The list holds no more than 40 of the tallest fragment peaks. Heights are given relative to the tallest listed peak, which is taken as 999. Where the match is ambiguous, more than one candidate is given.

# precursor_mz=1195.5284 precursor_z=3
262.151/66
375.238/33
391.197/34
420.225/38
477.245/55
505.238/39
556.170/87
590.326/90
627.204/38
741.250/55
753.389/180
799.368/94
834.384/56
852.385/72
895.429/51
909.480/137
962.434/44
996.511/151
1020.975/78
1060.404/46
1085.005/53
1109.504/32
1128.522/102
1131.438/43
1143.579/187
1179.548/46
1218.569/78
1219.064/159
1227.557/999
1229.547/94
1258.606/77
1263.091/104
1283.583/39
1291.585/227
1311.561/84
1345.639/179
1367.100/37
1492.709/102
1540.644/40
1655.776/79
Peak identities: y10 at 1143.579, y6 at 753.389, y12 at 1345.639, y21-NH3++ at 1219.064, y9 at 996.511, y8 at 909.480, y22++ at 1263.091, y19++ at 1128.522, y13 at 1492.709, y5 at 590.326, int PSYC(triox)G at 556.170, y14 at 1655.776, y21-H2O++ at 1218.569, y17++ at 1020.975, y11 at 1258.606, b9 at 852.385, y2 at 262.151, b9-H2O at 834.384, a6 at 477.245, y18++ at 1085.005, b11 at 1060.404, b12 at 1131.438, b6 at 505.238, int PSYC(triox)GA at 627.204, y24++ at 1367.100, b4 at 391.197, y3 at 375.238
Hits:
1) GGLYGGPSYC(triox)GAPTSQRNDYFSDFSGVYSQISR (probable, 90%)
Mods: trioxidation on C10 | Backbone bonds with an ion: 19 of 32 | Observed mass: 3583.563 Da

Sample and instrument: Proteolytic enzyme: trypsin. The mass spectrometer used was Q Exactive HF-X, with HCD as the fragmentation method.